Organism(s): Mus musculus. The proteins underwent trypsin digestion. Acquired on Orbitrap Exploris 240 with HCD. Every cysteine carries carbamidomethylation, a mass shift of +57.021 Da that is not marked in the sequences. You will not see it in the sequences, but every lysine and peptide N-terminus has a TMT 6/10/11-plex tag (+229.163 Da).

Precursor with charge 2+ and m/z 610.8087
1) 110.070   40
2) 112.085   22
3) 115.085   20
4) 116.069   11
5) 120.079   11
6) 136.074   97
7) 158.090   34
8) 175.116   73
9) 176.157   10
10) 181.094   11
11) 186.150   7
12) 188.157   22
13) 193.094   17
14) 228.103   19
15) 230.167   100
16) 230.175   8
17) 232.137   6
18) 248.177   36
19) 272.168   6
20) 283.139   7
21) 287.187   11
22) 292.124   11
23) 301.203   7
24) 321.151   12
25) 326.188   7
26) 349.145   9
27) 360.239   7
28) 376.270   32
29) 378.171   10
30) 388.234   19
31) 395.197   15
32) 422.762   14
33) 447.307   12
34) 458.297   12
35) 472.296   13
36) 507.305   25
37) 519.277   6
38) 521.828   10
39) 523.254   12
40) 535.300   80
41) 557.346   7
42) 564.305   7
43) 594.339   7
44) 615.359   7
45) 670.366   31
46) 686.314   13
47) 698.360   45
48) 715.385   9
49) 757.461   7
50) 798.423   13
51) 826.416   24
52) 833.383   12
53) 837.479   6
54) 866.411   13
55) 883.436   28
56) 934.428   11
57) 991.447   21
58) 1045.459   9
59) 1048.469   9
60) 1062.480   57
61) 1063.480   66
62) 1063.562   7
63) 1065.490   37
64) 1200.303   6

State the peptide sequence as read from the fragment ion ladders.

With a charge of 2+, the precursor at m/z 610.8087 amounts to 1219.603 Da as a neutral molecule.

y ladder (C-terminus first), start = water + proton (19.018):
y1 175.116: +156.098 = R
y3 395.197: +220.081 = a gap consistent with G + Y
y4 523.254: +128.057 = Q
y5 686.314: +163.060 = Y
y6 833.383: +147.069 = F
y7 934.428: +101.045 = T
From the final y ion to the full peptide (MH+): 286.18 = G with the terminal +229.16

The b series goes from the N-terminus, and its starting value is a proton (1.007):
b1 287.187: +286.180 = G with the terminal +229.16
b2 388.234: +101.047 = T
b3 535.300: +147.066 = F
b4 698.360: +163.060 = Y
b5 826.416: +128.056 = Q
b6 883.436: +57.020 = G
Between the last b ion and the whole peptide (MH+ - H2O): 319.16 = a gap consistent with R + Y

The complement of y 175.116 lies 163.07 from b 883.436: Y

Calculated mass 1219.619 Da; matched peptide GTFYQGYR.

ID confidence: confident
Explained peaks: cleaved tag 230.167, imm. Y 136.074, b3 535.300, y1 175.116, b4 698.360, y1-NH3 158.090, a4 670.366, b6 883.436, a3 507.305, b5 826.416, imm. R-NH3 112.085, b2 388.234, y3 395.197, y5 686.314, a5 798.423, b6-NH3 866.411, y4 523.254, y2-NH3 321.151, y6 833.383, b1 287.187, y7 934.428, internal YQ 292.124, imm. F 120.079, y3-NH3 378.171, internal YQG 349.145, a2 360.239